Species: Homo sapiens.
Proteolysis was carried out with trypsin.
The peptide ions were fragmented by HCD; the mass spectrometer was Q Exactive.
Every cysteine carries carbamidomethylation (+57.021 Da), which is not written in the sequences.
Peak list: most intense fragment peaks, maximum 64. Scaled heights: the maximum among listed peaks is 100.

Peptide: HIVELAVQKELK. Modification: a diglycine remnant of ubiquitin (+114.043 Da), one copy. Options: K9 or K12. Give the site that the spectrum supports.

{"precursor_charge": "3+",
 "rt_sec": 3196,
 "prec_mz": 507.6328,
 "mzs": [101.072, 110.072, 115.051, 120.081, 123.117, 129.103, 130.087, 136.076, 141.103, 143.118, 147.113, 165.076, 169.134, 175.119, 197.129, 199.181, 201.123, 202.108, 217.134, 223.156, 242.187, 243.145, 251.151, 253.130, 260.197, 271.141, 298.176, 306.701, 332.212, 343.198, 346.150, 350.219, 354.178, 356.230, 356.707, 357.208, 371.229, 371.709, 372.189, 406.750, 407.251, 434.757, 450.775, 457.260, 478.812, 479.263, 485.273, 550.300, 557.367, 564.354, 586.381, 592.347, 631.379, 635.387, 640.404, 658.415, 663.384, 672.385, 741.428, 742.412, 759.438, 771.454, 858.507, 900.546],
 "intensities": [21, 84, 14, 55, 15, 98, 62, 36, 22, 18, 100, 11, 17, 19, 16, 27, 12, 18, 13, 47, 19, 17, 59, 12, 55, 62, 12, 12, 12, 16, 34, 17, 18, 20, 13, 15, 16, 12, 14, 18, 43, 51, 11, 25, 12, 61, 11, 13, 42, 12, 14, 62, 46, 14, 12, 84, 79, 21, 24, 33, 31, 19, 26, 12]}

The site of modification is K9; the peptide is HIVELAVQK[GG]ELK. y1 at 147.113 and y2 at 260.197 can be matched with the modification on K9, but not with it on K12.

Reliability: 0.99
Fragment matches:
147.113 y1 +K
260.197 y2 +L
631.379 y4 +K[GG]E
759.438 y5 +Q
858.507 y6 +V
251.151 b2 +HI
350.219 b3 +V
479.263 b4 +E
592.347 b5 +L
663.384 b6 +A
129.103 y1-18
130.087 y1-17
242.187 y2-18
371.229 y3-18
741.428 y5-18
742.412 y5-17
371.709 y5-17^2
332.212 b3-18
223.156 a2
564.354 a5
635.387 a6
354.178 internal K[GG]E-18
372.189 internal K[GG]E
485.273 internal K[GG]EL
101.072 Q immonium
110.072 H immonium